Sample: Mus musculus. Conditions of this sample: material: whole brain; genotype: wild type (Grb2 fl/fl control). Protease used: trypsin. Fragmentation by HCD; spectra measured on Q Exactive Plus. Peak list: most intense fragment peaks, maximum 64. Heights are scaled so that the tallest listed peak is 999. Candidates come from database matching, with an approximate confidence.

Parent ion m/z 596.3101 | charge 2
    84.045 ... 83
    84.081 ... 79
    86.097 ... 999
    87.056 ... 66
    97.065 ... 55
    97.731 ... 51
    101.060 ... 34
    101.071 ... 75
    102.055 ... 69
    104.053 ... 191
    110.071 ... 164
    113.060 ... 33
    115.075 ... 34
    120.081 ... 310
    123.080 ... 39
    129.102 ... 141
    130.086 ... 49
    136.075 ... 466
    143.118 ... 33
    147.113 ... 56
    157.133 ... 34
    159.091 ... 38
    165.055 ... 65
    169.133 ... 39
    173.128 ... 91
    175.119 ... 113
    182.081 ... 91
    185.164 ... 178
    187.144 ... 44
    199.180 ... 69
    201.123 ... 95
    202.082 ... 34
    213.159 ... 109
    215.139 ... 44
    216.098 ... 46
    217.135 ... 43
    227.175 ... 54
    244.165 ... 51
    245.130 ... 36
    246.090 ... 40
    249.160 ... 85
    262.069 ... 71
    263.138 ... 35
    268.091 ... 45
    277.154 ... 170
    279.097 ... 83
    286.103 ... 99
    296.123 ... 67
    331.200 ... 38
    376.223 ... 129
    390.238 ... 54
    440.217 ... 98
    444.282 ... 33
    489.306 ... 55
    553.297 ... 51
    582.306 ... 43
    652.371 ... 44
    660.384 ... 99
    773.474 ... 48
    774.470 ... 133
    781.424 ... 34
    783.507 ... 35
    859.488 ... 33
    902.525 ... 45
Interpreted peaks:
* 86.10 = L/I immonium
* 87.06 = N immonium
* 104.05 = M immonium
* 136.08 = Y immonium
* 182.08 = y1
* 185.16 = a2
* 213.16 = b2
* 217.14 = int(LM-CO)
* 245.13 = int(LM)
* 246.09 = int(MN)
* 249.16 = int(YL-CO)
* 263.14 = int(VY)
* 277.15 = int(YL)
* 279.10 = y2-NH3
* 296.12 = y2
* 376.22 = b3
* 390.24 = int(LYL)
* 440.22 = int(YLY)
* 489.31 = b4
* 553.30 = int(YLYL)
* 652.37 = b5
Candidate: LVYLYLMNY
ID confidence: 0.85
Next best: none
Chemical formula: C59H86N10O14S
Theoretical neutral mass: 1190.6046 Da
Backbone bonds with an ion: 6 of 8
Measured neutral mass: 1190.606 Da
Cleavage: one end was not made by the enzyme